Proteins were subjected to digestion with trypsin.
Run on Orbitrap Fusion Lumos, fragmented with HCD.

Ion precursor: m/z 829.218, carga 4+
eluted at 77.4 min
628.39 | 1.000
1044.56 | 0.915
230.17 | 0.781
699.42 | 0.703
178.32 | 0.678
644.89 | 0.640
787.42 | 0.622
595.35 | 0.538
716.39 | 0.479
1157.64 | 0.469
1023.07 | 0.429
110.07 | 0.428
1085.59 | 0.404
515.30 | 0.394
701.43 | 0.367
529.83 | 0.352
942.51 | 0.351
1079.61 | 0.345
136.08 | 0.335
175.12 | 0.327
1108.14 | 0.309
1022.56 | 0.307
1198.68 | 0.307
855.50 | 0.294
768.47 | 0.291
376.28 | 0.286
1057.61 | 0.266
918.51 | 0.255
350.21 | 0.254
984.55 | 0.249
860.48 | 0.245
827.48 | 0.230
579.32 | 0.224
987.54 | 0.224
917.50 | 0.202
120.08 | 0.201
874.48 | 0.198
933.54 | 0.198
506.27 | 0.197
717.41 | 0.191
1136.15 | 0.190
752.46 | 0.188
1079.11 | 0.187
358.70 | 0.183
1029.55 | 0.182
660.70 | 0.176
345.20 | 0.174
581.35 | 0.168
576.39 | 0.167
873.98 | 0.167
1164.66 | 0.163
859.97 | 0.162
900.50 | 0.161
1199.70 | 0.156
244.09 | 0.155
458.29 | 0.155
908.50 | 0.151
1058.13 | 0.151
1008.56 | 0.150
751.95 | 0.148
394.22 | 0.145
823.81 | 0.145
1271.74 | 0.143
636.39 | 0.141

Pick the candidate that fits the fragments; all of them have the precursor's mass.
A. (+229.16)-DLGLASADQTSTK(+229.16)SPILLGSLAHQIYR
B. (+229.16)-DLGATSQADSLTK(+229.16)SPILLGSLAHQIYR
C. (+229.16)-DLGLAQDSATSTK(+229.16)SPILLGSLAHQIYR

Candidate C. Count the b and y ions that match: 19 for A, 17 for B and 22 for C.

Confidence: near certain, 99%
Assignments: 110.07 = immonium H; 136.08 = immonium Y; 175.12 = y1; 230.17 = cleaved tag; 244.09 = int. QD; 345.20 = b1; 358.70 = y5++; 394.22 = y6++; 458.29 = b2; 515.30 = b3; 579.32 = y4; 628.39 = b4; 699.42 = b5; 716.39 = y5; 787.42 = y6; 827.48 = b6; 873.98 = b13++; 874.48 = b13++ M+1; 900.50 = y7; 908.50 = b14-H2O++; 917.50 = b14++; 942.51 = b7; 987.54 = y8; 1022.56 = b16++; 1023.07 = b16++ M+1; 1029.55 = b8; 1044.56 = y9; 1079.11 = b17++; 1079.61 = b17++ M+1; 1157.64 = y10; 1198.68 = b20-H2O++